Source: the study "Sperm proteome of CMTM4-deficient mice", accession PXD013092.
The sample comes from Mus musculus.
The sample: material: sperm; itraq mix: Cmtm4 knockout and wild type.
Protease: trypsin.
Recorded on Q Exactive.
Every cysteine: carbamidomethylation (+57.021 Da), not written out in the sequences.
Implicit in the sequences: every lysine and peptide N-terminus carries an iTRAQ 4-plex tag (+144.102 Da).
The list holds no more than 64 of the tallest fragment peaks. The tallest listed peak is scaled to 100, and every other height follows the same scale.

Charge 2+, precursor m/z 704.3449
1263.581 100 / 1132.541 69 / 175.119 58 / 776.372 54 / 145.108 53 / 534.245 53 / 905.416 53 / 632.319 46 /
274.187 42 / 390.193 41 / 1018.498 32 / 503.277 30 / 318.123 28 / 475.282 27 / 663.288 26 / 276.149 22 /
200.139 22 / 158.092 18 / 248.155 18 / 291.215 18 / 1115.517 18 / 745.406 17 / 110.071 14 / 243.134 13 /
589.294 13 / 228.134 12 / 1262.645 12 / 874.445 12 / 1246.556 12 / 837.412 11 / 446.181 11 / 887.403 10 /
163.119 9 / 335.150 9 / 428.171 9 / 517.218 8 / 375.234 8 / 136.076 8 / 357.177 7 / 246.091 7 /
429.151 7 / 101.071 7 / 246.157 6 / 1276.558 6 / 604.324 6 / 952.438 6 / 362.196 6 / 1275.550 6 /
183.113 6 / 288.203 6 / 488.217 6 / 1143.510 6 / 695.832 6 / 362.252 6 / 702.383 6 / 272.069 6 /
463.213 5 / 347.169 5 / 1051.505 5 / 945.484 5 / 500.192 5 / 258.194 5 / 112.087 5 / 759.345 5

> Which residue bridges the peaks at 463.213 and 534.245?
The match is alanine (A): gap 71.032, residue mass 71.037.

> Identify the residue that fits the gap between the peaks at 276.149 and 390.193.
Between the peaks lies a gap of 114.044, matching asparagine (N), for which the residue mass is 114.043.

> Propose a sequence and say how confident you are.
1) MNLELEAQCR (firm, 99%)

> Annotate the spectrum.
175.119: y1, 335.150: y2, 463.213: y3, 534.245: y4, 663.288: y5, 776.372: y6, 905.416: y7, 1018.498: y8, 1132.541: y9, 276.149: b1, 390.193: b2, 503.277: b3, 632.319: b4, 745.406: b5, 874.445: b6, 945.484: b7, 158.092: y1-NH3, 318.123: y2-NH3, 446.181: y3-NH3, 517.218: y4-NH3, 759.345: y6-NH3, 887.403: y7-H2O, 1115.517: y9-NH3, 248.155: a1, 362.196: a2, 475.282: a3, 604.324: a4, 695.832: parent-NH3^2, 200.139: internal NL-CO, 228.134: internal NL, 243.134: internal LE, 357.177: internal NLE, 101.071: imm Q, 112.087: imm R-NH3, 145.108: tag ion